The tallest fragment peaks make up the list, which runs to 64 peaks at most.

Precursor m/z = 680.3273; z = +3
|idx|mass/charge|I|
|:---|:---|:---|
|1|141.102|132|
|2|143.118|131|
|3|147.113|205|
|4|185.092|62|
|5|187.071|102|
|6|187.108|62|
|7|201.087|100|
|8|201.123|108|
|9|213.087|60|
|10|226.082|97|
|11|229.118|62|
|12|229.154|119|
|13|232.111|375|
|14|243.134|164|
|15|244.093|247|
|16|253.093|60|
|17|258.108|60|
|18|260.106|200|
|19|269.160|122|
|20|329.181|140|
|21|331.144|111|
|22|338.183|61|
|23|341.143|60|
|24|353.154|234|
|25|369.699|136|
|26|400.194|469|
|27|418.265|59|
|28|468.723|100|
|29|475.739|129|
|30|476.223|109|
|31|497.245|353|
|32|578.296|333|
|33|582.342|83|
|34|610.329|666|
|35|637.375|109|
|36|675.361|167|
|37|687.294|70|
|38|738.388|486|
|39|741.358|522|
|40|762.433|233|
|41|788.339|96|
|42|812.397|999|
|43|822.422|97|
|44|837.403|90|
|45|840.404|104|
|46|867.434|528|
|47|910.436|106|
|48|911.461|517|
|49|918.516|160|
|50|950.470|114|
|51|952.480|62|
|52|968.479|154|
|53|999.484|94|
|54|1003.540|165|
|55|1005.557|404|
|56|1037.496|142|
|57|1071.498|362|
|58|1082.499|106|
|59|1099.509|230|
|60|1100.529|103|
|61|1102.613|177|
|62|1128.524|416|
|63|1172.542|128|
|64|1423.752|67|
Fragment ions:
147.113	y_1 +K
418.265	y_4 +SAL
578.296	y_5 +C[Carbamidomethyl]
741.358	y_6 +Y
812.397	y_7 +A
911.461	y_8 +V
1071.498	y_9 +C[Carbamidomethyl]
1172.542	y_10 +T
400.194	b_3 +RQD
497.245	b_4 +P
610.329	b_5 +L
738.388	b_6 +Q
369.699	b_6²⁺
867.434	b_7 +E
968.479	b_8 +T
201.123	y_4-NH3²⁺
950.470	b_8-H2O
475.739	b_8-H2O²⁺
185.092	int DP-CO
213.087	int DP
232.111	int C[Carbamidomethyl]V-CO
244.093	int QD
258.108	int QE
260.106	int C[Carbamidomethyl]V
331.144	int C[Carbamidomethyl]VA
341.143	int QDP
Putative IDs:
- RQDPLQETC[Carbamidomethyl]VAYC[Carbamidomethyl]SALK, probability 0.99
Chemical formula: C85H139N25O29S2; Theoretical neutral mass: 2037.9612 Da; Precursor error: -0.6 ppm; Matched intensity: 59%; Taxon: Nematostella vectensis

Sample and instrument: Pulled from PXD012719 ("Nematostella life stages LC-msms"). The sample was prepared from Nematostella vectensis. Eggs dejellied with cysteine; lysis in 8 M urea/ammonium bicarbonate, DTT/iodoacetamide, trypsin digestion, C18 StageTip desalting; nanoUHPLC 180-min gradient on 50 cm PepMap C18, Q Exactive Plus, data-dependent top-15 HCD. Enzyme: trypsin. Multiply charged fragments may be listed at their singly charged m/z, since the data were charge-deconvoluted.